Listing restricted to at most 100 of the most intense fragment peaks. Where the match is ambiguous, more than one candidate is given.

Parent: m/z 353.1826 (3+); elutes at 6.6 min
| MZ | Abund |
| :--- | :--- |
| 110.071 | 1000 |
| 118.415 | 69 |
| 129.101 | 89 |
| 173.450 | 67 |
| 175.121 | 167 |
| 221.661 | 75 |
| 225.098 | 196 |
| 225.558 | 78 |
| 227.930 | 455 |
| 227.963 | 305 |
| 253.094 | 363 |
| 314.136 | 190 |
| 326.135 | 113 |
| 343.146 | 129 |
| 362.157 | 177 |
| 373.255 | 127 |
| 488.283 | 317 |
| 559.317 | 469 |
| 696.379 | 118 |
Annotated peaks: y1+ (175.121), y3+ (373.255), y4+ (488.283), y5+ (559.317), y6+ (696.379), b2+ (225.098), b3+ (362.157), b6++ (343.146), immonium H (110.071)
What it could be:
1) HSHHADVVR (99%)
Modifications: none; Elemental formula: C44H68N18O13; Monoisotopic mass: 1056.5213 Da; Mass error: +4.4 ppm; Intensity explained: 60%; Neutral mass: 1056.526 Da

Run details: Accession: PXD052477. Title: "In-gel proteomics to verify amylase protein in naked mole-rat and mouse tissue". Organisms in this study: Mus musculus and Heterocephalus glaber. Experimental condition: extract: in-gel tryptic digest. Enzymatic digestion was performed using trypsin. Peptides were fragmented with HCD and the spectra were recorded on Orbitrap Exploris 480.